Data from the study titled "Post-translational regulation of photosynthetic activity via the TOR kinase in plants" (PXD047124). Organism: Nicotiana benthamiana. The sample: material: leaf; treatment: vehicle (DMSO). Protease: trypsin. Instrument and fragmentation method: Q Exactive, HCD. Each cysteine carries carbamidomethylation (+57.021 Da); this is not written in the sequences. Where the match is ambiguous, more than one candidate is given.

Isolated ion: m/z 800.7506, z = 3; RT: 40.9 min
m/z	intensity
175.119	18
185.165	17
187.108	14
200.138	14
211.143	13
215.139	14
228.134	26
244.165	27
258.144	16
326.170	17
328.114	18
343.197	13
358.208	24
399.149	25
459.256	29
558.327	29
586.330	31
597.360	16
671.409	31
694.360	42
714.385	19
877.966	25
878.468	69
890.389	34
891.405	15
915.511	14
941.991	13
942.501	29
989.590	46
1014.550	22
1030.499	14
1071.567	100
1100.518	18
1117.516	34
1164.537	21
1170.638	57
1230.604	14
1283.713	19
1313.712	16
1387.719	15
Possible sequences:
1. LTTEMGEQVQIVGDDLLVTNPK (0.99)
Modified residues: none
Calculated monoisotopic mass: 2399.2254 Da
Mass error: +1.9 ppm
Cleavages seen: 11 of 21
Precursor neutral mass: 2399.230 Da
Stretches of unproven order: L1-T2, T3-Q8, V9-Q10, D14-L16, P21-K22
Explained peaks: 244.165 [y2 +PK] | 358.208 [y3 +N] | 459.256 [y4 +T] | 558.327 [y5 +V] | 671.409 [y6 +L] | 1014.550 [y9 +DDL] | 1071.567 [y10 +G] | 1170.638 [y11 +V] | 1283.713 [y12 +I] | 215.139 [b2 +LT] | 890.389 [b8] | 1117.516 [b10 +VQ] | 1230.604 [b11 +I] | 200.138 [internal-QV-CO] | 228.134 [internal-QV]